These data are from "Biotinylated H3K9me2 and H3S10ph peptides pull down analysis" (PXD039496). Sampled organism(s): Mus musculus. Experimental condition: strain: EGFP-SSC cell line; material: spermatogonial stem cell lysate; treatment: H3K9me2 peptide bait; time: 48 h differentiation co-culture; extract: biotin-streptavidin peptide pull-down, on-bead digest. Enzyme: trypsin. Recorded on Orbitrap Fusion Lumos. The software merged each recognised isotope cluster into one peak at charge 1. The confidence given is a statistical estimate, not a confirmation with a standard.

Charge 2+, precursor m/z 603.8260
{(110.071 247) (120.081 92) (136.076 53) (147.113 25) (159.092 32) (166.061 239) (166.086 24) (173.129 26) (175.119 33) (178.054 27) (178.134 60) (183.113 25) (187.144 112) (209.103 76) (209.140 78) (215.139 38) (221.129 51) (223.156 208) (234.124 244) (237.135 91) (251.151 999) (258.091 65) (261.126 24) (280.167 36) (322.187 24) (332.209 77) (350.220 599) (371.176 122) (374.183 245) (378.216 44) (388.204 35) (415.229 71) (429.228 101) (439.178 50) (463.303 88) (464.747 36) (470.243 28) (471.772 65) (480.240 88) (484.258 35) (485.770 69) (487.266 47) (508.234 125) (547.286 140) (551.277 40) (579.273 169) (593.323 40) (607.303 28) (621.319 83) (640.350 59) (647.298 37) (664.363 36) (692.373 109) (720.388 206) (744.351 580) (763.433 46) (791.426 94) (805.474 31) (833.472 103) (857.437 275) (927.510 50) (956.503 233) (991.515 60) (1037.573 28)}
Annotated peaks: 251.15: b(2)+; 350.22: b(3)+; 744.35: y(6)+; 857.44: y(7)+; 110.07: immonium H; 374.18: y(3)+; 956.50: y(8)+; 223.16: a(2)+; 720.39: b(6)+; 579.27: internal PC(cam)LHA; 547.29: y(9)++; 508.23: internal PC(cam)LH; 371.18: internal LPC(cam); 833.47: b(7)+; 120.08: immonium F; 237.14: internal HV; 463.30: b(4)+; 209.14: internal HV-CO; 332.21: b(3)-H2O+; 209.10: internal HA; 485.77: b(8)++; 258.09: internal PC(cam); 487.27: y(4)+; 647.30: y(5)+; 484.26: internal LPC(cam)L; 805.47: a(7)+; 470.24: internal VLPC(cam); 322.19: internal LHA; 166.09: y(1)+
Suggested sequence: LHVLPC(cam)LHAF (0.99)
Elemental formula: C57H87N15O12S; Calculated mass: 1205.6379 Da; Backbone bonds with an ion: 9 of 9; Source protein: E3 ubiquitin-protein ligase TRIM71 (Trim71, Q1PSW8); Observed mass: 1205.637 Da; Termini: one end was not made by the enzyme